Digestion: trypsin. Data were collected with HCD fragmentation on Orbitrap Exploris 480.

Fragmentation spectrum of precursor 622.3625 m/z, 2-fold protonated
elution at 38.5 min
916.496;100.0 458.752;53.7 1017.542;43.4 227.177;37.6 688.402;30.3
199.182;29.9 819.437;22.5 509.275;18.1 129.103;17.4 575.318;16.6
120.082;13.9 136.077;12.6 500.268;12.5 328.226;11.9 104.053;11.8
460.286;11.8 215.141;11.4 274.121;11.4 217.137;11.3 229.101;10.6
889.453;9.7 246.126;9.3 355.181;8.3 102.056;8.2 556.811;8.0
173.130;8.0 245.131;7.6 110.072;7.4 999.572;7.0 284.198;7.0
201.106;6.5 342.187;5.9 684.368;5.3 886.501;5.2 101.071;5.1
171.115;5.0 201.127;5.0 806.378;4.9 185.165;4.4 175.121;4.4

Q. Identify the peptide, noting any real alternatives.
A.
1) ILTPMLDALTR - 99%

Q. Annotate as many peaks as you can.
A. 916.50: y8, 458.75: y8++, 1017.54: y9, 227.18: b2, 688.40: y6, 199.18: a2, 819.44: y7, 509.28: y9++, 575.32: y5, 500.27: y9-H2O++, 328.23: b3, 104.05: imm. M, 460.29: y4, 215.14: internal LT, 217.14: internal ML-CO, 229.10: internal PM, 556.81: y10-H2O++, 245.13: internal ML, 201.11: internal PM-CO, 342.19: internal PML, 175.12: y1

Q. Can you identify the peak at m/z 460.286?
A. m/z 460.286 is labelled y4, which refers to the last 4 residues (ALTR), charge 1+.